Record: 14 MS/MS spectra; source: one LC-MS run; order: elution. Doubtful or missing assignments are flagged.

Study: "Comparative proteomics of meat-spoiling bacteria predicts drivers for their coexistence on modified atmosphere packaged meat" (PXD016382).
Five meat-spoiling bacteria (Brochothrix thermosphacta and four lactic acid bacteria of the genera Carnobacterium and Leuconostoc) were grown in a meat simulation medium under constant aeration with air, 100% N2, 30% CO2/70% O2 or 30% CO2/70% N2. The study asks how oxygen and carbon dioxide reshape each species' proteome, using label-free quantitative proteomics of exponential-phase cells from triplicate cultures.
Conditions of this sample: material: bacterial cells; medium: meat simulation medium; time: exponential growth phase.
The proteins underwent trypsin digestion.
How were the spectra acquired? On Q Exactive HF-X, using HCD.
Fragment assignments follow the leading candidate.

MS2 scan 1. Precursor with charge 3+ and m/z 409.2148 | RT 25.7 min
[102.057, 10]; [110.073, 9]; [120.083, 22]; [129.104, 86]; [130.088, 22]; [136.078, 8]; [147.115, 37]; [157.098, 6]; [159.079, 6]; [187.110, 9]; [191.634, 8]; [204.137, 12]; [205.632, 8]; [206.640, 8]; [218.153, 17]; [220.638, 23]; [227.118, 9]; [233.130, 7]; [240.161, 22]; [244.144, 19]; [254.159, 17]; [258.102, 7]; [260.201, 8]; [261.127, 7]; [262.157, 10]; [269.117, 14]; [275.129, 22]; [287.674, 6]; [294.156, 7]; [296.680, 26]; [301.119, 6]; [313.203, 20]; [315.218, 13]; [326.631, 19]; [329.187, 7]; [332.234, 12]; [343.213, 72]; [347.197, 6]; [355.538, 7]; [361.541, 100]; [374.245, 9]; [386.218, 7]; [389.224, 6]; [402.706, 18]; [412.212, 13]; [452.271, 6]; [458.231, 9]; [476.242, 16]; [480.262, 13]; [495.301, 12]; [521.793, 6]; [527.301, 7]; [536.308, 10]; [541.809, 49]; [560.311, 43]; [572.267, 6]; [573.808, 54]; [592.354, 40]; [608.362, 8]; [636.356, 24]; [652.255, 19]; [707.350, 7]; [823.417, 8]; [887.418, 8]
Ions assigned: nothing assigned
Call: unidentified

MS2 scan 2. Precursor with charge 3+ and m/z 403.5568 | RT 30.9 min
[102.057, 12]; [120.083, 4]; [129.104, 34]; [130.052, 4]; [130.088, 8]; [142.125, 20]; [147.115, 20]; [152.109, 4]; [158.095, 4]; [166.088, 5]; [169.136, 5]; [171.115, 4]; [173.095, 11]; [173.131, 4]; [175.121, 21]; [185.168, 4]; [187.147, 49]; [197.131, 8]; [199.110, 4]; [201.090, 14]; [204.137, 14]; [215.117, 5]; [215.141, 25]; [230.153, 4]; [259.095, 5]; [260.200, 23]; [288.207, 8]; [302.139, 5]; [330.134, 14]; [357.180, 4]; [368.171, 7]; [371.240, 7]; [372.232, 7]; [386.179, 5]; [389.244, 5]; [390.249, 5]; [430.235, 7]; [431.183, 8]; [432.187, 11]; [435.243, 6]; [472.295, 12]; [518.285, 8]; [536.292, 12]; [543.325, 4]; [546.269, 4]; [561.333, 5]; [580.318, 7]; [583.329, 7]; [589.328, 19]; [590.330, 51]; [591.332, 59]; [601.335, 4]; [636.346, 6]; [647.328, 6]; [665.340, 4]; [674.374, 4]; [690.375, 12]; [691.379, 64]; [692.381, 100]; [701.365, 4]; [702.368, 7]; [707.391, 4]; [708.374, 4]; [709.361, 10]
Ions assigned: nothing assigned
Call: no confident match

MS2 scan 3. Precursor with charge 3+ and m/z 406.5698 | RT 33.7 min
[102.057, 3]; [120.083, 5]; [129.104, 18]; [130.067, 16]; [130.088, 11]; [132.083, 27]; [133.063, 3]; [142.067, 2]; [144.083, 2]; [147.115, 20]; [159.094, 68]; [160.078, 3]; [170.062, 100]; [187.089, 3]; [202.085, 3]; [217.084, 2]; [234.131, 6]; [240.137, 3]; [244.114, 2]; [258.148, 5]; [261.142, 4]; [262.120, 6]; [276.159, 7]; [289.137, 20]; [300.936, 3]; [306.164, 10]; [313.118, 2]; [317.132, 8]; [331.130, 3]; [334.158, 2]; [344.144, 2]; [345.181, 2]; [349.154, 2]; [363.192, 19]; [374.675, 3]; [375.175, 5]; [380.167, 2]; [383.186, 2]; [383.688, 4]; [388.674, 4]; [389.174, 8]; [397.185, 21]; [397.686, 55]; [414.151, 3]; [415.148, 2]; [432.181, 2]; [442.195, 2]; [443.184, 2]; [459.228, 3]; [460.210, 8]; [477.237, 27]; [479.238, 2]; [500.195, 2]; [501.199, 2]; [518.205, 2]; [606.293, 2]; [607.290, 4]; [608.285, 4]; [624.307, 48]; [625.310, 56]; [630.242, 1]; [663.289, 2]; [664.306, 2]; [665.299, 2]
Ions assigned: nothing assigned
Call: no peptide assigned

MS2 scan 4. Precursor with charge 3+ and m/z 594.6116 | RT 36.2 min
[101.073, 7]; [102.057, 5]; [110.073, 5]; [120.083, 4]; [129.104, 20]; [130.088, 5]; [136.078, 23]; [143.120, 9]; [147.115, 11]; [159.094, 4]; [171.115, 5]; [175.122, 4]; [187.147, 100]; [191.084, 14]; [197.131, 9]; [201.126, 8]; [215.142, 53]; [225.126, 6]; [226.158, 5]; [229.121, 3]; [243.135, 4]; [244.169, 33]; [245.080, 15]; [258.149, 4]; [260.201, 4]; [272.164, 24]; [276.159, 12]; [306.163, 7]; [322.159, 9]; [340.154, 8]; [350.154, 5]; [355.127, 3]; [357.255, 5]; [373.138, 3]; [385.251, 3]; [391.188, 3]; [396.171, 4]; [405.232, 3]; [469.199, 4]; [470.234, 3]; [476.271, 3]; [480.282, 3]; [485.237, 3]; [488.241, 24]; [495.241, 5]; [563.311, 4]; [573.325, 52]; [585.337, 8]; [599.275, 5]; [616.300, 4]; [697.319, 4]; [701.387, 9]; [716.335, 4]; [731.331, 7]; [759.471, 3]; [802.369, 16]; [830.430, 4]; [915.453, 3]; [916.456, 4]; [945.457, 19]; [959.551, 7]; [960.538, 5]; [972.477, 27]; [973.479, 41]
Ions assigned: nothing assigned
Call: no reliable match

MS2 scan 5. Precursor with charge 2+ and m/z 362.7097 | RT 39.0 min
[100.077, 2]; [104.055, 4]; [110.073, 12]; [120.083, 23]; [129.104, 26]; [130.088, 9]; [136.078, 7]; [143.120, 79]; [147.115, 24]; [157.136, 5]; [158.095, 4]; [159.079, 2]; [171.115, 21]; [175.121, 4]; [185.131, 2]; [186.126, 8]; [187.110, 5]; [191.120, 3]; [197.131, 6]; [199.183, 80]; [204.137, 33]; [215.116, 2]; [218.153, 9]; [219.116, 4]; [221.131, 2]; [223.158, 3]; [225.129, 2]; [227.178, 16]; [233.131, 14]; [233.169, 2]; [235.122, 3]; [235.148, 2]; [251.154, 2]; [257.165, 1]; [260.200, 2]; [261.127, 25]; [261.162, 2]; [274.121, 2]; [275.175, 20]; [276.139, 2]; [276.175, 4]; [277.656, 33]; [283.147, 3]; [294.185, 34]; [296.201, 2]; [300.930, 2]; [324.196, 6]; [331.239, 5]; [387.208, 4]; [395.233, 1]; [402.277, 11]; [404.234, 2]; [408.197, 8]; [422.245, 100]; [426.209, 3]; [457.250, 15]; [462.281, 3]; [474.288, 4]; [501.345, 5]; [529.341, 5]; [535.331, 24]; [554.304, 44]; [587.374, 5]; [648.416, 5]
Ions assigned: nothing assigned
Call: no reliable match

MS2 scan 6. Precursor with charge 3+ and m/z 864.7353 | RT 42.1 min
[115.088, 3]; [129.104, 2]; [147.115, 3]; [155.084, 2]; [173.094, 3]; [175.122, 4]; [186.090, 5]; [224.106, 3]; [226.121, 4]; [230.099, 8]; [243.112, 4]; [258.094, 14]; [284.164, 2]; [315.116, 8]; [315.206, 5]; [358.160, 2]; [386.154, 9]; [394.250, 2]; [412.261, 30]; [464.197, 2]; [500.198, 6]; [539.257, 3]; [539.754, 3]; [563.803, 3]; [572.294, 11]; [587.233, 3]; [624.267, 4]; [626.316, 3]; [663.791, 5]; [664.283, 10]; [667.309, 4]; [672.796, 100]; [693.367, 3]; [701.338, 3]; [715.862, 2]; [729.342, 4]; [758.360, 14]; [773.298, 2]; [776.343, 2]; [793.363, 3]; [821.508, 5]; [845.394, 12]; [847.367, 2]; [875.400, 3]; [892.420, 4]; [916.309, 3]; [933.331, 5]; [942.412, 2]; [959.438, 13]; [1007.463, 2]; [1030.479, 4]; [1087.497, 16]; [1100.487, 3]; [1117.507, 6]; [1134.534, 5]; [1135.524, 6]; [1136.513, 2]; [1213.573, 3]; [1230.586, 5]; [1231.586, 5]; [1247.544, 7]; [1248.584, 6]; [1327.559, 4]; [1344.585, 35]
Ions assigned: nothing assigned
Call: unidentified

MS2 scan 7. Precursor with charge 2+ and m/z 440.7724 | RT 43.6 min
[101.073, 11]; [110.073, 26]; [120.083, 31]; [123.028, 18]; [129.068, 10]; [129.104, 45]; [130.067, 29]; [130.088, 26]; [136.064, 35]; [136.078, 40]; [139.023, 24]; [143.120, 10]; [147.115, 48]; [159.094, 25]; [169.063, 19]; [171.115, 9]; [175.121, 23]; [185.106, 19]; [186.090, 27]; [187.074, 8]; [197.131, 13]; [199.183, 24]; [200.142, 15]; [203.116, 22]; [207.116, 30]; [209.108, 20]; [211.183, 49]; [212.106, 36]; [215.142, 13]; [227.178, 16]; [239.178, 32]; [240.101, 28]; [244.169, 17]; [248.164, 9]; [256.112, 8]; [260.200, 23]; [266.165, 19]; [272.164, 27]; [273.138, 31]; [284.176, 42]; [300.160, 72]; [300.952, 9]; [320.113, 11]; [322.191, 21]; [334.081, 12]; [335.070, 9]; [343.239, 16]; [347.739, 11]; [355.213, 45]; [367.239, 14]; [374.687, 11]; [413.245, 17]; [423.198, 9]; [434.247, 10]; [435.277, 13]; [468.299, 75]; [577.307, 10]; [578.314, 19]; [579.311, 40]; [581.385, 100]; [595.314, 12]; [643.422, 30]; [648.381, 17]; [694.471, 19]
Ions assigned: nothing assigned
Call: none found

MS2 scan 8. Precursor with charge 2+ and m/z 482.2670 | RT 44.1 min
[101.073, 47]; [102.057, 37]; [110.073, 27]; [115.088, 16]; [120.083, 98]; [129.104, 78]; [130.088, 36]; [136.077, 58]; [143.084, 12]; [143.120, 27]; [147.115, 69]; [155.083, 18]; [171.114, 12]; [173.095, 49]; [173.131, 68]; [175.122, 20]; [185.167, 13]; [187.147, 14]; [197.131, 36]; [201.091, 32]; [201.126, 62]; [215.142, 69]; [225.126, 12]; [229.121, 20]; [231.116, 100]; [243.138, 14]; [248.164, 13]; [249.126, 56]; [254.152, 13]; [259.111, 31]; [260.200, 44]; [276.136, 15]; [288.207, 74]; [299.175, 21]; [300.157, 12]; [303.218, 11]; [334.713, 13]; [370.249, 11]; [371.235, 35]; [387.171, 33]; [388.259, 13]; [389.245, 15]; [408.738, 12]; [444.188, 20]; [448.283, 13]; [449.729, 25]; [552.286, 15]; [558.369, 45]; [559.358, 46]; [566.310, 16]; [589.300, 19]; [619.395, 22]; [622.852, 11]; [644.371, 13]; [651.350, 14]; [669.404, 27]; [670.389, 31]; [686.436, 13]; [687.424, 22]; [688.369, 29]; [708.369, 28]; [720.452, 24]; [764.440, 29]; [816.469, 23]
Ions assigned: nothing assigned
Call: no peptide assigned

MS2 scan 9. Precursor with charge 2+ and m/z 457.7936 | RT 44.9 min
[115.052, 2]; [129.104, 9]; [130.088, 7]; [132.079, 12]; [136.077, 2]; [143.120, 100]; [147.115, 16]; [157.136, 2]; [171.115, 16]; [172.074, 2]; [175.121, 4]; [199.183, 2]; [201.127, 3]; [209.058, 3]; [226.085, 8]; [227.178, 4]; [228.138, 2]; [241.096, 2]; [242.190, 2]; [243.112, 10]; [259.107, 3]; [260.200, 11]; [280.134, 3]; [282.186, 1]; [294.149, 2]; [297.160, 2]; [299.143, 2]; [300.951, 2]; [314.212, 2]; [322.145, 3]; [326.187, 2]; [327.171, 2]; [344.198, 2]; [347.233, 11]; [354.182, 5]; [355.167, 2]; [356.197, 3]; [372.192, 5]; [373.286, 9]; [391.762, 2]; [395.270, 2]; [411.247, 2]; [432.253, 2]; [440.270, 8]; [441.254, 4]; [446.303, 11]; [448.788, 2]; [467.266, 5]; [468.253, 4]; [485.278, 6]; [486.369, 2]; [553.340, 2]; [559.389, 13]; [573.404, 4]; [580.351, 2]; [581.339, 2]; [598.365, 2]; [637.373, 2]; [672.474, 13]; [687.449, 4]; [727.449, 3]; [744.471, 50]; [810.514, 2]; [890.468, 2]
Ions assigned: 147.115 y1 | 260.200 y2 | 347.233 y3 | 446.303 y4 | 559.389 y5 | 672.474 y6 | 243.112 b2 | 356.197 b3 | 129.104 y1-H2O | 130.088 y1-NH3 | 242.190 y2-H2O | 391.762 y7-H2O 2+ | 226.085 b2-NH3 | 637.373 b6-H2O | 448.788 p-H2O 2+
Call: NQLIVSLK
Estimated confidence: probable, 95%
Likely interfering peptide: GIGNSILIK/2 at m/z 457.79, with 171.115 b2 | 228.138 b3 | 373.286 y3 | 486.369 y4 | 573.404 y5 | 687.449 y6 | 744.471 y7

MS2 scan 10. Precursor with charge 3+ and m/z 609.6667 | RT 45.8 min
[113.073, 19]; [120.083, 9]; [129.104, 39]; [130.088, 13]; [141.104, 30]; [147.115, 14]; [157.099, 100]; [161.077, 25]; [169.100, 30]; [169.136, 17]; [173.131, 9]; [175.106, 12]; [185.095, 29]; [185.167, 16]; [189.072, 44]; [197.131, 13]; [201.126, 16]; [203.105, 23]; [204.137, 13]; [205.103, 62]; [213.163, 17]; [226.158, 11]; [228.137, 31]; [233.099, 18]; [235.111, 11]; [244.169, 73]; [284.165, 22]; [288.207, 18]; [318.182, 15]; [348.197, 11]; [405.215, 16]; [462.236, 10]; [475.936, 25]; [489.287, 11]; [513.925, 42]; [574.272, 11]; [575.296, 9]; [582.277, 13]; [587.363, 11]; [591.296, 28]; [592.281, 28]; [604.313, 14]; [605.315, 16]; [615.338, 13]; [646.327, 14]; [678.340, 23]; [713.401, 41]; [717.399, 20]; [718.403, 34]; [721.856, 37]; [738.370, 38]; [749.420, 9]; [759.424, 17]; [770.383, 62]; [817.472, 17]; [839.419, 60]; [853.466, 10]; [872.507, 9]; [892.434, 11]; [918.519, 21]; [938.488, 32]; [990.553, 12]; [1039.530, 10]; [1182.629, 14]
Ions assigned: nothing assigned
Call: unidentified

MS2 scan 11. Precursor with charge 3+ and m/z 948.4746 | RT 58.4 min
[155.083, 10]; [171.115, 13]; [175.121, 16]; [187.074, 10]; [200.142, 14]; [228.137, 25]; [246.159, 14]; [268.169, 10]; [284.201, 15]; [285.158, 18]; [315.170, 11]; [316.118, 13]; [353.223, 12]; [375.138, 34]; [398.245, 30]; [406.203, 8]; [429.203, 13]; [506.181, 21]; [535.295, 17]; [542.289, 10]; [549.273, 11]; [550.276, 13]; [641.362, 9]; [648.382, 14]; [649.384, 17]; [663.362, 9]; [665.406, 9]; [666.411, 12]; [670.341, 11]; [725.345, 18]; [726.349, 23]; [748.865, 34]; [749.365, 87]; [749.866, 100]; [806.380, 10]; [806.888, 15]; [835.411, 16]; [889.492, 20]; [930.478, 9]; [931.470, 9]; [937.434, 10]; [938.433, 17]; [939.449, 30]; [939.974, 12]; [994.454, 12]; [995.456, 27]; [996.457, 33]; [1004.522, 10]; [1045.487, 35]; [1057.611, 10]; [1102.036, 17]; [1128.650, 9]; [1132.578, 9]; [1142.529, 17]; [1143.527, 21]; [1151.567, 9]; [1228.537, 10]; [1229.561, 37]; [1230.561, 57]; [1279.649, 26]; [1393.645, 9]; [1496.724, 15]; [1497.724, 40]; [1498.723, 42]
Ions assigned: 175.121 y1 | 246.159 y2 | 670.341 y6 | 1045.487 y19 2+ | 1102.036 y20 2+ | 1151.567 y21 2+ | 187.074 b2 | 316.118 b3 | 429.203 b4 | 542.289 b5 | 641.362 b6 | 937.434 y17-H2O 2+
Call: GEELLVLPTETTMGSMAHYITHADAR
Estimated confidence: probable, 90%
Likely interfering peptide: DMQMIFQDPYASLNPK/2 at m/z 949.46, with 375.138 b3 | 506.181 b4 | 889.492 y8 | 1004.522 y9 | 1132.578 y10 | 1279.649 y11

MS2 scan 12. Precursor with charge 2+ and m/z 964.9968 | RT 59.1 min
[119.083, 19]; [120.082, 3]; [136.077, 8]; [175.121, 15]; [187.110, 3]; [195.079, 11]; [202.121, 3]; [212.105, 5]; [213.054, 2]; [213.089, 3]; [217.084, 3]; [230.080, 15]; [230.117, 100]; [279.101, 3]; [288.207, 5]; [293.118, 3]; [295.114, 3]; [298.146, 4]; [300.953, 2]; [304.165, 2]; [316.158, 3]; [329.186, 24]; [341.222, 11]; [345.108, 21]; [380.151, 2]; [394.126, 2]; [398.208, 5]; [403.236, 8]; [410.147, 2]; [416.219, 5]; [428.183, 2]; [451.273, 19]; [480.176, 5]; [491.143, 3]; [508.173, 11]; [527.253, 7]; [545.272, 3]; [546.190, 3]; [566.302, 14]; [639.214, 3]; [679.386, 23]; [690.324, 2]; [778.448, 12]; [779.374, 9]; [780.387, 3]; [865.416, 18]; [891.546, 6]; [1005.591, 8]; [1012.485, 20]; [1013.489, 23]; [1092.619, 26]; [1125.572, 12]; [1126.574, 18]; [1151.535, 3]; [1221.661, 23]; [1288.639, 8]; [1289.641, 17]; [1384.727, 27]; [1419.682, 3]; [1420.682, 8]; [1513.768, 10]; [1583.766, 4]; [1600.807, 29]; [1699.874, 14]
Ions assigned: nothing assigned
Call: no confident match

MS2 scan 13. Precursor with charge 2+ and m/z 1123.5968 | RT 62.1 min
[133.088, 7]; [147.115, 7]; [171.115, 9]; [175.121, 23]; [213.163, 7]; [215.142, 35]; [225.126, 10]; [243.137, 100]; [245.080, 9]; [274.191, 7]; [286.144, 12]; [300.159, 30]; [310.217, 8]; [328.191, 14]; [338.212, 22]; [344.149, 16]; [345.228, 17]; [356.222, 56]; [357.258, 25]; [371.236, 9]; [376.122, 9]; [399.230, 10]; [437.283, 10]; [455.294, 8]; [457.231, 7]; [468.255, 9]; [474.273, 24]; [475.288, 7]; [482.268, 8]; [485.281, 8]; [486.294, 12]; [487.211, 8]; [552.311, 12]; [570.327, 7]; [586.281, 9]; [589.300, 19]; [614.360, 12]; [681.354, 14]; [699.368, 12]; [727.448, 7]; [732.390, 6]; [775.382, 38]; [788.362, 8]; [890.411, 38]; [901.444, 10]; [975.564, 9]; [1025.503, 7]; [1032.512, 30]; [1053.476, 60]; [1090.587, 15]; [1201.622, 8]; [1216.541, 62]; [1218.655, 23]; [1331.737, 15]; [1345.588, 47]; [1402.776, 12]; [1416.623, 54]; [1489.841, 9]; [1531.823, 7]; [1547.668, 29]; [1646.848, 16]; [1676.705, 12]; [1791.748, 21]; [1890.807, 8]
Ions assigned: nothing assigned
Call: unidentified

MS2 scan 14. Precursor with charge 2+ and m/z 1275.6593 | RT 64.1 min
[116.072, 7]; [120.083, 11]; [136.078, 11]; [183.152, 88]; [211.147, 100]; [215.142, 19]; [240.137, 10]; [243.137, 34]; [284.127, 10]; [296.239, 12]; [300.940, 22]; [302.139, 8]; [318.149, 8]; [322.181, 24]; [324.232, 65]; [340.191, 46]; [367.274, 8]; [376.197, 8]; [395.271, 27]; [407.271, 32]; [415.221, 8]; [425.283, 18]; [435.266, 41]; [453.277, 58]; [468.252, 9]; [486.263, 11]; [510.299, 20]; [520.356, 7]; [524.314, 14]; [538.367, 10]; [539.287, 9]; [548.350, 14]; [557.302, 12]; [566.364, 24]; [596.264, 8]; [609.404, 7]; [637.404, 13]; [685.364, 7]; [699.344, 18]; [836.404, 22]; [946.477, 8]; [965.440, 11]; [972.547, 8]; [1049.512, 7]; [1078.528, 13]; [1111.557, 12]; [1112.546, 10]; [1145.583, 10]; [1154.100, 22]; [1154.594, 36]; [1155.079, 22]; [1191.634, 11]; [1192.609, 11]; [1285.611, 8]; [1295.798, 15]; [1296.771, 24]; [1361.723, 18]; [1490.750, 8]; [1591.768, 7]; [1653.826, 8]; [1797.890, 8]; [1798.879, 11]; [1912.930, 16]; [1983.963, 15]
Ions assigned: nothing assigned
Call: unassigned